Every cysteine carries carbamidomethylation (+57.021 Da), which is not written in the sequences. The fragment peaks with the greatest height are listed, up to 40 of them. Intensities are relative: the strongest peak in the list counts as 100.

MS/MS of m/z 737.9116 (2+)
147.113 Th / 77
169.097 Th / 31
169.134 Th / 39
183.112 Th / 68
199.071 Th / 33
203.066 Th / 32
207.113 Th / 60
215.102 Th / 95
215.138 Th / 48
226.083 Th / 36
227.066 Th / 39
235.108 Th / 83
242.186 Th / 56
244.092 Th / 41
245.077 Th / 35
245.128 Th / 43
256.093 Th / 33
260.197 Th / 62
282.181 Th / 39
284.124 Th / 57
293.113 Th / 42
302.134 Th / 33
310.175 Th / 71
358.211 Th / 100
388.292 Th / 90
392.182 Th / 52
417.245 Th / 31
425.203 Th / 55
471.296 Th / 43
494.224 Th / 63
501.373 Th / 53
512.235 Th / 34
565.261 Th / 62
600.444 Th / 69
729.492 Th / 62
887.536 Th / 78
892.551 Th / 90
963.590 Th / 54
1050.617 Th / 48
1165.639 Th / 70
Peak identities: 147.113 y1+ | 260.197 y2+ | 388.292 y3+ | 501.373 y4+ | 600.444 y5+ | 729.492 y6+ | 892.551 y7+ | 963.590 y8+ | 1050.617 y9+ | 1165.639 y10+ | 310.175 b3+ | 425.203 b4+ | 512.235 b5+ | 242.186 y2-H2O+ | 494.224 b5-H2O+ | 565.261 b6-H2O+ | 183.112 a2+ | 282.181 a3+ | 203.066 internal-DS | 207.113 internal-AY-CO | 215.102 internal-VD | 235.108 internal-AY | 284.124 internal-VDS-H2O | 293.113 internal-YE | 302.134 internal-VDS | 392.182 internal-YEV
Top hit: [Gln->pyro-Glu]-QVVDSAYEVIKLK
Estimated confidence: secure, 99%
Elemental formula: C68H111N15O21
Error: +0.5 ppm
Explained intensity: 71%
Bonds covered: 10 of 12
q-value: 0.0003
Measured neutral mass: 1473.809 Da
Order not shown by the fragments: Q1-V3

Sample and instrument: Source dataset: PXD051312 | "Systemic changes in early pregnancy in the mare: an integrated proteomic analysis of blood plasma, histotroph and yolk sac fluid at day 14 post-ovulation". The biological material was derived from Equus caballus. Digested with trypsin. Ions fragmented via HCD.